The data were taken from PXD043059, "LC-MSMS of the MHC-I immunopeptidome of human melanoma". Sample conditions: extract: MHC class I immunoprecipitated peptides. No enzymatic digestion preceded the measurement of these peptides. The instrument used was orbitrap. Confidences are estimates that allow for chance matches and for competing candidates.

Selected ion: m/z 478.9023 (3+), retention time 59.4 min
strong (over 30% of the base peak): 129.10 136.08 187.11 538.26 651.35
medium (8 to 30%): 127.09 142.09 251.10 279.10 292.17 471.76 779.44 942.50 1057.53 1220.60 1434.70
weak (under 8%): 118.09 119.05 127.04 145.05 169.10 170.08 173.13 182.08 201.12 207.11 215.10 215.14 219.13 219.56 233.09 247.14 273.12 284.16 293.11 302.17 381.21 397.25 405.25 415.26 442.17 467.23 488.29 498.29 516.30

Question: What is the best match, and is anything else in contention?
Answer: DVYDYKIAREY
ID confidence: 99%

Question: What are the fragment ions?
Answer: Y immonium = 136.08; y1+ = 182.08; a2+ = 187.11; b2+ = 215.10; internal-YD-CO = 251.10; internal-YD = 279.10; internal-YK = 292.17; y2-H2O+ = 293.11; internal-YKI = 405.25; y3+ = 467.23; y7++ = 471.76; y4+ = 538.26; y5+ = 651.35; y6+ = 779.44; y7+ = 942.50; y8+ = 1057.53; y9+ = 1220.60; parent+ = 1434.70

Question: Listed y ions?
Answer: y1, y3, y4, y5, y6, y7, y8 and y9.